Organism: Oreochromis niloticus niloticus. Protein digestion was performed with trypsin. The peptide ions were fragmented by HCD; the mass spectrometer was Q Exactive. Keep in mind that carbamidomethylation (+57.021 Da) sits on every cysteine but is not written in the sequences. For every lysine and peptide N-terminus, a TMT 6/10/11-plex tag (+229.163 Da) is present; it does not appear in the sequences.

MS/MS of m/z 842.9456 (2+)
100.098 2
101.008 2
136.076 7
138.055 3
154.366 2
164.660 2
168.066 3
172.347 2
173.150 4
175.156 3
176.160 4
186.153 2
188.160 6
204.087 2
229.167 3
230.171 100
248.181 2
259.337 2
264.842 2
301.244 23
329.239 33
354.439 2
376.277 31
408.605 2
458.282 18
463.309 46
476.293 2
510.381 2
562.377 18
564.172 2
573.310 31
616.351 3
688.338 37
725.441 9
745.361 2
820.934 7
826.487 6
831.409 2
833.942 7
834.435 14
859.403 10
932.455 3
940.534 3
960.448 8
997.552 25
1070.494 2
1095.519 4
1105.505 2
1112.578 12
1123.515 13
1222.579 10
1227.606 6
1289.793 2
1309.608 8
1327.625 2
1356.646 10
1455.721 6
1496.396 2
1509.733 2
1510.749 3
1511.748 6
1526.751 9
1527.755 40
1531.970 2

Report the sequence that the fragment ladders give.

The precursor has m/z 842.9456 and charge 2+, which gives a neutral mass of 1683.877 Da.

y series, read from the C-terminus, beginning at water plus a proton (19.018):
y1 376.277: +357.259 = K(+229.16)
y2 463.309: +87.032 = S
y3 562.377: +99.068 = V
y4 725.441: +163.064 = Y
y5 826.487: +101.046 = T
y6 940.534: +114.047 = N
y7 997.552: +57.018 = G
y8 1112.578: +115.026 = maybe D
y9 1227.606: +115.028 = D
y10 1356.646: +129.040 = E
End of the y ladder to MH+: 328.24 = V with the terminal +229.16

Reading from the N-terminal end, the b series starts at a proton (1.007):
b1 329.239: +328.232 = V with the terminal +229.16
b2 458.282: +129.043 = E
b3 573.310: +115.028 = D
b4 688.338: +115.028 = maybe D
b5 745.361: +57.023 = G
b6 859.403: +114.042 = N
b7 960.448: +101.045 = T
b8 1123.515: +163.067 = Y
b9 1222.579: +99.064 = V
b10 1309.608: +87.029 = S
MH+ - H2O - last b ion: 357.27 = K(+229.16)

Combined: VED<gap 115.028>GNTYVSK. These steps give only the mass of each gap.

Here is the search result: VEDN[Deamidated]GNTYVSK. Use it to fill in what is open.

Gap 115.028 -> N[Deamidated] (115.027)
Total: 1683.872 Da calculated, 1683.877 Da from the precursor.

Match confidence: 99%
Ion assignments: 136.076: immonium Y | 230.171: whole tag | 301.244: a1 | 329.239: b1 | 376.277: y1 | 458.282: b2 | 463.309: y2 | 562.377: y3 | 573.310: b3 | 688.338: b4 | 725.441: y4 | 745.361: b5 | 826.487: y5 | 831.409: a6 | 833.942: precursor-H2O 2+ | 834.435: precursor-NH3 2+ | 859.403: b6 | 932.455: a7 | 940.534: y6 | 960.448: b7 | 997.552: y7 | 1095.519: a8 | 1105.505: b8-H2O | 1112.578: y8 | 1123.515: b8 | 1222.579: b9 | 1227.606: y9 | 1309.608: b10 | 1356.646: y10